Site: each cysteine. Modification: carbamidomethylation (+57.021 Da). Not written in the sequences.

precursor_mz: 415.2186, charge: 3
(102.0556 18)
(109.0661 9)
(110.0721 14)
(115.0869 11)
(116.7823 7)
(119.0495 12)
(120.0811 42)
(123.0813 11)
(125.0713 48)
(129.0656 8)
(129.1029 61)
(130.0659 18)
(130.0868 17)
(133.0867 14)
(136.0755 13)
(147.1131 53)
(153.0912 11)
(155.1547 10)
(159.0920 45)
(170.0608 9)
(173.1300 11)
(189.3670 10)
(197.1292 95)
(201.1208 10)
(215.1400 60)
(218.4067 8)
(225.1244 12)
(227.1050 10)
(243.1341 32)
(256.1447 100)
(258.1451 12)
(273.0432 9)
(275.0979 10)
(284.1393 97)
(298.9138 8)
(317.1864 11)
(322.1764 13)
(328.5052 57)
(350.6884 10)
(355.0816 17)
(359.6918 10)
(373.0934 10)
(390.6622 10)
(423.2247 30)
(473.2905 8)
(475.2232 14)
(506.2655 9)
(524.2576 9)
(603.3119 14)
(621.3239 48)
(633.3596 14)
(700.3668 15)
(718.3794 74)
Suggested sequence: ELPWPPTFEK
Assignment confidence: 99%
Lower-ranked matches: none in contention
Precursor mass error: +4.4 ppm
Share of listed intensity explained: 62%
Bond coverage: 5 of 9
Source protein: Dipeptidyl peptidase 3 (DPP3, Q9NY33)
Species: Homo sapiens
Measured neutral mass: 1242.634 Da
Residues the ladder does not order: E1-L2, P3-W4, P6-T7, F8-E9
Fragment assignments:
| m/z | ion |
|---|---|
| 102.0556 | a1 |
| 120.0811 | immonium F |
| 129.1029 | y1-H2O |
| 130.0659 | y2-NH3^2 |
| 130.0868 | y1-NH3 |
| 147.1131 | y1 |
| 159.0920 | immonium W |
| 215.1400 | a2 |
| 225.1244 | b2-H2O |
| 243.1341 | b2 |
| 256.1447 | internal-PW-CO |
| 258.1451 | y2-H2O |
| 284.1393 | internal-PW |
| 322.1764 | b3-H2O |
| 350.6884 | y6-H2O^2 |
| 359.6918 | y6^2 |
| 423.2247 | y3 |
| 475.2232 | internal-PTFE |
| 506.2655 | y4-H2O |
| 603.3119 | y5-H2O |
| 621.3239 | y5 |
| 700.3668 | y6-H2O |
| 718.3794 | y6 |

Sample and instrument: The sample under study is from Homo sapiens. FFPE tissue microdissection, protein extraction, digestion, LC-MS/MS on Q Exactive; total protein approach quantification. Sample details: material: colorectal tissue, microdissected cells (FFPE); clinical group: adenoma. Cleaved with trypsin. These are HCD spectra.